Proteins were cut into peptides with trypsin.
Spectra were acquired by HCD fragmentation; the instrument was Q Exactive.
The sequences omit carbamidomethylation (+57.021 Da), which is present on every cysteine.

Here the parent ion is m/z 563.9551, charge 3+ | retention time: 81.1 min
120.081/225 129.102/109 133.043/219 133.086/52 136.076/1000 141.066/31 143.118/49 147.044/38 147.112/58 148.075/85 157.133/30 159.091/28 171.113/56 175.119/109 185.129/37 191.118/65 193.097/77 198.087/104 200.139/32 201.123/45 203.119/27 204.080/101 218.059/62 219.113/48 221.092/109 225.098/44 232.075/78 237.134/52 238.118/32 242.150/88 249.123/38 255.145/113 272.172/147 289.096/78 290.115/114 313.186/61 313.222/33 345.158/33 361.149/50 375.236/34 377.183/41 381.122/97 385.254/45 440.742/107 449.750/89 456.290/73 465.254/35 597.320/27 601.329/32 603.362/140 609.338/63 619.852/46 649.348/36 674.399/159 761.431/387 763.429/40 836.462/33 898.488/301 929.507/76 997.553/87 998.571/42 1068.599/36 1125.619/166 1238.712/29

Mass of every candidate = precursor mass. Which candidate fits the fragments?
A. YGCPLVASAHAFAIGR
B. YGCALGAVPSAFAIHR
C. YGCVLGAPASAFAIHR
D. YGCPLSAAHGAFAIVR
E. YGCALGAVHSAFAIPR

Candidate E.

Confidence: confident
Explained peaks: immonium Y (136.076); y7 (761.431); y8 (898.488); immonium F (120.081); immonium C(cam) (133.043); y11 (1125.619); y6 (674.399); y2 (272.172); y5 (603.362); y2-NH3 (255.145); b2 (221.092); y1 (175.119); y8-H2O++ (440.742); int. CA-CO (204.080); b3 (381.122); y8++ (449.750); int. ALG (242.150); y9 (997.553); int. CA (232.075); int. GCA (289.096); a2 (193.097); y4 (456.290); int. AF-CO (191.118); int. GC (218.059); int. ALGA (313.186); int. LG (171.113); int. VH (237.134); int. LG-CO (143.118); int. AF (219.113); y12++ (619.852); y3 (385.254); int. HS (225.098); int. SAFA (377.183); int. AL (185.129); y10 (1068.599); int. CAL (345.158); int. AL-CO (157.133); y12 (1238.712)